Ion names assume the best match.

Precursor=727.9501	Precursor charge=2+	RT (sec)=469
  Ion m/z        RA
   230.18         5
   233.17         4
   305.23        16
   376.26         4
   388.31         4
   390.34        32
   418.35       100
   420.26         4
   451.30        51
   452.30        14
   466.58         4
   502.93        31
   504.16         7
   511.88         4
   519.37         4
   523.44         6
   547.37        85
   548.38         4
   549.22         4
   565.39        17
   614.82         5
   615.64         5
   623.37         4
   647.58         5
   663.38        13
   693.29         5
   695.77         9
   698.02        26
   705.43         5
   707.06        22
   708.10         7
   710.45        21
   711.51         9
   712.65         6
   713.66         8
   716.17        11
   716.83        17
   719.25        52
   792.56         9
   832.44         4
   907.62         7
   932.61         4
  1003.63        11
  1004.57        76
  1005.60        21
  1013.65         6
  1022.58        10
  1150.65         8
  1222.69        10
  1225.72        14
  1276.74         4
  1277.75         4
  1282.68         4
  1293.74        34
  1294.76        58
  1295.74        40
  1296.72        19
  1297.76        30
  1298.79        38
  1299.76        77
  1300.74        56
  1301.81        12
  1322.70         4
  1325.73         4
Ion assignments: y1 +K(tmtpro) = 451.30, y3 +PD = 663.38, y5 +IR = 932.61, y6 +A = 1003.63, b2 +(tmtpro)-FA = 523.44, b4 +IR = 792.56, b6 +PD = 1004.57, precursor-H2O^2+ = 719.25, b6 iso1 = 1005.60
What it could be:
* (tmtpro)-FAIRPDK(tmtpro)	80%
Neutral mass: 1453.886 Da

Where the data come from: Organism: Homo sapiens. HEK293T cells were subjected to Torin1 treatment or withdrawal of single amino acids, and newly synthesized proteins were labelled with azidohomoalanine, enriched on streptavidin and quantified by TMTpro 16plex. Experimental condition: strain: HEK293T; material: cultured cells; extract: AHA-labelled newly synthesized proteins, streptavidin enrichment. The protease used was trypsin. Instrument: Orbitrap Fusion Lumos, CID. Fragments were measured at unit resolution, so match them within 0.5 m/z.